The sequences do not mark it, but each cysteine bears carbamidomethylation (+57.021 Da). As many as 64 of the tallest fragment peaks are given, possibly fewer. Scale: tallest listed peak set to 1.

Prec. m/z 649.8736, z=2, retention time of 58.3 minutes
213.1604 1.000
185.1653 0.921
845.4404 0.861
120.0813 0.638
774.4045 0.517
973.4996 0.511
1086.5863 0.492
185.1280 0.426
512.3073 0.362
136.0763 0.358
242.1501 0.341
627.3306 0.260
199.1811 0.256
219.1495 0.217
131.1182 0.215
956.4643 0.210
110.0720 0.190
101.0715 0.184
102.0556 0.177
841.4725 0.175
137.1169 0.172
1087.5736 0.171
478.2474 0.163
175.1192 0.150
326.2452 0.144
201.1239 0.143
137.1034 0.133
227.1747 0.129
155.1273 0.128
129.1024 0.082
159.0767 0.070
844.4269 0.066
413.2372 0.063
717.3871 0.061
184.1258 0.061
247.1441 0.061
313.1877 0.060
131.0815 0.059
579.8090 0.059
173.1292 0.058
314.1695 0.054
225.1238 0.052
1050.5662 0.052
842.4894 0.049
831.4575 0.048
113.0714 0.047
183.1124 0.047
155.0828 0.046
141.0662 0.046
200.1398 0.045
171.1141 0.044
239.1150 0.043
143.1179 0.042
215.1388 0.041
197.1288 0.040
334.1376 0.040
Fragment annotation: 101.07 is imm. Q, 102.06 is imm. E, 120.08 is imm. F, 185.13 is y1, 185.17 is a2, 199.18 is int(LL-CO), 213.16 is b2, 227.17 is int(LL), 242.15 is int(LQ), 313.19 is int(LQA), 314.17 is y2, 326.25 is b3, 334.14 is int(AFD), 413.24 is y3, 478.25 is y8-H2O++, 512.31 is y4, 627.33 is y5, 774.40 is y6, 845.44 is y7, 956.46 is y8-NH3, 973.50 is y8, 1086.59 is y9
Suggested sequence: VLLQAFDVVER(+10.01) (0.99)
Chemical formula: C53[13C]6H97N11[15N]4O17; Mass error: +4.4 ppm; Backbone bonds with an ion: 9 of 10; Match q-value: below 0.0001; Observed mass: 1297.733 Da; Order not fixed by the main ion series: V1-L2

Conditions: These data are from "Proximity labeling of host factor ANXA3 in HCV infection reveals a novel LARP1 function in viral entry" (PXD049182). Sample conditions: organism: Homo sapiens; hepatitis C virus; strain: Huh7.5; material: cell lysate streptavidin pull-down; extract: biotinylated proteins, streptavidin enrichment, in-gel trypsin digest. The enzyme used for digestion was trypsin. The instrument was Q Exactive, and the fragmentation method was HCD.